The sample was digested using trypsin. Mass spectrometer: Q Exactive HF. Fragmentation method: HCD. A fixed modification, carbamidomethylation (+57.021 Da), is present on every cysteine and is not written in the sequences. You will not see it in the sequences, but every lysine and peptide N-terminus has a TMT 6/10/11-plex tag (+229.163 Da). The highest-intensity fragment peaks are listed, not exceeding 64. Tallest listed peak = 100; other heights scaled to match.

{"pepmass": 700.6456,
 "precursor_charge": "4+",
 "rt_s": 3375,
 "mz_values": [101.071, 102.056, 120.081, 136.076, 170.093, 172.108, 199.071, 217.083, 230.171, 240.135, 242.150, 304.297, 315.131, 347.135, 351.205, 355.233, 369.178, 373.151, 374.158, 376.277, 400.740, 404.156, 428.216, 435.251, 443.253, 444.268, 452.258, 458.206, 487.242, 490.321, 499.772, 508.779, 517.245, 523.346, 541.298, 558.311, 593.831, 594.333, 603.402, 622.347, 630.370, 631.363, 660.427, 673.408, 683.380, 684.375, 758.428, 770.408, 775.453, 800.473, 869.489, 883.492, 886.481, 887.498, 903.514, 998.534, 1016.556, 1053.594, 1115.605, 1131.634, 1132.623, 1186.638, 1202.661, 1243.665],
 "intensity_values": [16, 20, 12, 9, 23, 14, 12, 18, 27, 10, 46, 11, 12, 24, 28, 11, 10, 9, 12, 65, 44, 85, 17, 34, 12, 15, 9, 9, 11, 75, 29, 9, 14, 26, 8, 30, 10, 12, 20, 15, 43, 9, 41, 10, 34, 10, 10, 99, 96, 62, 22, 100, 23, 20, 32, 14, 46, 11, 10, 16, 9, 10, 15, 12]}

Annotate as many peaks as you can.
376.277 y1 +K, 490.321 y2 +N, 603.402 y3 +L, 660.427 y4 +G, 775.453 y5 +N(deam), 903.514 y6 +Q, 452.258 y6++, 1131.634 y8 +DL, 1202.661 y9 +A, 630.370 b4, 800.473 b6 +AV, 887.498 b7 +S, 1016.556 b8 +E, 1115.605 b9 +V, 1186.638 b10 +A, 1243.665 b11 +G, 758.428 y5-NH3, 886.481 y6-NH3, 883.492 y15-H2O++, 683.380 b5-H2O, 869.489 b7-H2O, 998.534 b8-H2O, 199.071 int. SE-H2O, 217.083 int. SE, 242.150 int. LQ, 315.131 int. QAD, 355.233 int. LLQ, 428.216 int. LQAD, 101.071 Q immonium, 102.056 E immonium, 230.171 intact tag

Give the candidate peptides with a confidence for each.
ASELAVSEVAGLLQADLQN(deam)GLNK (prob. 99%)

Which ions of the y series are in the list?
y1, y2, y3, y4, y5, y6, y8 and y9.

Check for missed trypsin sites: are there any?
Zero.